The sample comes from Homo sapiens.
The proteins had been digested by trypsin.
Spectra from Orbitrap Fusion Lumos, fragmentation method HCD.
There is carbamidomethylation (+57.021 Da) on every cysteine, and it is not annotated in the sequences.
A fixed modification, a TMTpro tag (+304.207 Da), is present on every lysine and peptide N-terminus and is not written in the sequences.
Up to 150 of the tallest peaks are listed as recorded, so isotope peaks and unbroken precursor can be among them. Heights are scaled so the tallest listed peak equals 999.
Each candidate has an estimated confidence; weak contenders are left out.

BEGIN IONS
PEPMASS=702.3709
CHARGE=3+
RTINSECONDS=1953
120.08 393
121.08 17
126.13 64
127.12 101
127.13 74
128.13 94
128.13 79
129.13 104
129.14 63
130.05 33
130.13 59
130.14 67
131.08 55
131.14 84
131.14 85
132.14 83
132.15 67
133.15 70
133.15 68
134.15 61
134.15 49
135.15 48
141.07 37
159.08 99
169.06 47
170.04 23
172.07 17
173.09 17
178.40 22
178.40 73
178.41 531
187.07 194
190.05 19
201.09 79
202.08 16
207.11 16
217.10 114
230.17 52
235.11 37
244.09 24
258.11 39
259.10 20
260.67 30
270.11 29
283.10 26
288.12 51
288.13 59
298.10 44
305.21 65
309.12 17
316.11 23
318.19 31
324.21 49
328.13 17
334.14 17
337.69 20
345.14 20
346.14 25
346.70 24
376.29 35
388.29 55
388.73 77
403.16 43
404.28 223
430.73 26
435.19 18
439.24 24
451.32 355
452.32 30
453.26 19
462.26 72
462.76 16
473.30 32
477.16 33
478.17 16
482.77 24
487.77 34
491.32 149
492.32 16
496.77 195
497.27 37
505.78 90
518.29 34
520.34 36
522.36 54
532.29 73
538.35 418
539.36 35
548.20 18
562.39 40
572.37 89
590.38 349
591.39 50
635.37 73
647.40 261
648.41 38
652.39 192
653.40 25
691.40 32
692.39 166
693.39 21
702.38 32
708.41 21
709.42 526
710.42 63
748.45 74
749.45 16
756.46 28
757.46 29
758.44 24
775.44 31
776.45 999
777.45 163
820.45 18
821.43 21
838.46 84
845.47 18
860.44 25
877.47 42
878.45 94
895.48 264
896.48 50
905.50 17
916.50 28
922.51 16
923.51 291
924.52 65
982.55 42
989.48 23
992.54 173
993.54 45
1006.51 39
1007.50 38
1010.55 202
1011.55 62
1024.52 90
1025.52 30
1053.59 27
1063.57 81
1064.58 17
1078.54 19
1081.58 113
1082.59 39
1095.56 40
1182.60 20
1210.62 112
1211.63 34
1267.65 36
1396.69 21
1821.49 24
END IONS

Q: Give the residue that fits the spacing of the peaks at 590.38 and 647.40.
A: With a residue mass of 57.02, glycine (G) matches the gap of 57.02.

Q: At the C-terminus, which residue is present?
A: Lysine [K].

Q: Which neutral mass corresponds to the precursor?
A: Take the m/z, subtract 1.00728, multiply what remains by 3, and you get 2104.091 Da.

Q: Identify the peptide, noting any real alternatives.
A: VSVGEFSAEGEGNSK
Reliability: near certain, 99%
Alternative assignments: none in contention

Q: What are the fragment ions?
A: 451.32: y1, 538.35: y2, 652.39: y3, 709.42: y4, 838.46: y5, 895.48: y6, 1024.52: y7, 1095.56: y8, 1182.60: y9, 404.28: b1, 491.32: b2, 590.38: b3, 647.40: b4, 776.45: b5, 923.51: b6, 1010.55: b7, 1081.58: b8, 1210.62: b9, 1267.65: b10, 1396.69: b11, 520.34: y2-H2O, 260.67: y2-H2O++, 635.37: y3-NH3, 318.19: y3-NH3++, 691.40: y4-H2O, 692.39: y4-NH3, 346.70: y4-NH3++, 820.45: y5-H2O, 821.43: y5-NH3, 877.47: y6-H2O, 878.45: y6-NH3, 439.24: y6-H2O++, 1006.51: y7-H2O, 1007.50: y7-NH3, 1078.54: y8-NH3, 473.30: b2-H2O, 572.37: b3-H2O, 758.44: b5-H2O, 905.50: b6-H2O, 992.54: b7-H2O, 1063.57: b8-H2O, 376.29: a1, 562.39: a3, 748.45: a5, 982.55: a7, 1053.59: a8, 131.08: internal-SA-CO, 141.07: internal-SA-H2O, 159.08: internal-SA, 169.06: internal-GE-H2O, 172.07: internal-GN, 173.09: internal-AE-CO, 187.07: internal-GE, 201.09: internal-AE, 202.08: internal-NS, 207.11: internal-FS-CO, 217.10: internal-FS-H2O, 235.11: internal-FS, 244.09: internal-GEG, 258.11: internal-AEG, 259.10: internal-GNS, 270.11: internal-SAE-H2O, 288.12: internal-SAE, 298.10: internal-EGE-H2O, 316.11: internal-EGE, 334.14: internal-GEF, 345.14: internal-SAEG, 435.19: internal-EFSA, 120.08: immonium F, 305.21: tag ion, 126.13: reporter ion, 127.12: reporter ion, 127.13: reporter ion, 128.13: reporter ion, 128.13: reporter ion, 129.13: reporter ion, 129.14: reporter ion, 130.13: reporter ion, 130.14: reporter ion, 131.14: reporter ion, 131.14: reporter ion, 132.14: reporter ion, 132.15: reporter ion, 133.15: reporter ion, 133.15: reporter ion, 134.15: reporter ion, 134.15: reporter ion, 135.15: reporter ion, 121.08: immonium F 13C, 452.32: y1 13C, 492.32: b2 13C, 539.36: y2 13C, 591.39: b3 13C, 648.41: b4 13C, 653.40: y3 13C, 693.39: y4-NH3 13C, 710.42: y4 13C, 749.45: a5 13C, 777.45: b5 13C, 896.48: y6 13C, 924.52: b6 13C, 993.54: b7-H2O 13C, 1011.55: b7 13C, 1025.52: y7 13C, 1064.58: b8-H2O 13C, 1082.59: b8 13C, 1211.63: b9 13C

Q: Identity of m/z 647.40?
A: m/z 647.40 is identified as b4, representing the first 4 residues (VSVG), charge 1+.